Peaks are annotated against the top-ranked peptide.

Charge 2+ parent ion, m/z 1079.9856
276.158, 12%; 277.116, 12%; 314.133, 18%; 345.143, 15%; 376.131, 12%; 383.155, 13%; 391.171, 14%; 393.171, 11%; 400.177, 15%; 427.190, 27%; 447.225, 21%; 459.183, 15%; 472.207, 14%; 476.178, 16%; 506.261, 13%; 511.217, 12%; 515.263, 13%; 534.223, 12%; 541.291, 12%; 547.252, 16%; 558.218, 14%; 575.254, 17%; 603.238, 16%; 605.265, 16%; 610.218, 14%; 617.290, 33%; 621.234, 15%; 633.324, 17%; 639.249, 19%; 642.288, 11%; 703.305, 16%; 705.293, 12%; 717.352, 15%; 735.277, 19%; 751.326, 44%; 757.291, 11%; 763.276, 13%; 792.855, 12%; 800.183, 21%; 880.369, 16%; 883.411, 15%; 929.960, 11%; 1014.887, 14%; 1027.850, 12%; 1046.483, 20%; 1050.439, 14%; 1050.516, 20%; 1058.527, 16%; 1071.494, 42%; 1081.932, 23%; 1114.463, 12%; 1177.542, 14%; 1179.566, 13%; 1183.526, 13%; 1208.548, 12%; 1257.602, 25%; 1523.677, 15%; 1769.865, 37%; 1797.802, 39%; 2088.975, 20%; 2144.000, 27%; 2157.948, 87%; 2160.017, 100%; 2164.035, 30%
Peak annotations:
y6 751.326
y7 880.369
y9 1114.463
b10 1208.548
y10-H2O++ 605.265
b3-NH3 314.133
b4-H2O 427.190
b5-NH3 575.254
b6-H2O 703.305
Interpretation: QTTNFENPIYAEMDTEQK, probability 0.60; other, probability 0.40
Neutral mass: 2157.957 Da

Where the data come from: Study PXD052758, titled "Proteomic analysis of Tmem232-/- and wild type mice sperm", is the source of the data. Species: Mus musculus. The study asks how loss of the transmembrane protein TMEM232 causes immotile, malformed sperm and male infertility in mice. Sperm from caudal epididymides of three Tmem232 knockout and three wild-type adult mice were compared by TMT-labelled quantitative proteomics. The sample: material: sperm from caudal epididymis; time: 8 weeks old; multiplexed genotypes: Tmem232 knockout and wild type. Digestion enzyme: trypsin. Analysis was carried out on timsTOF Pro. Peaks come from MaxQuant's processed lists, in which most multiply charged fragments are given as 1+.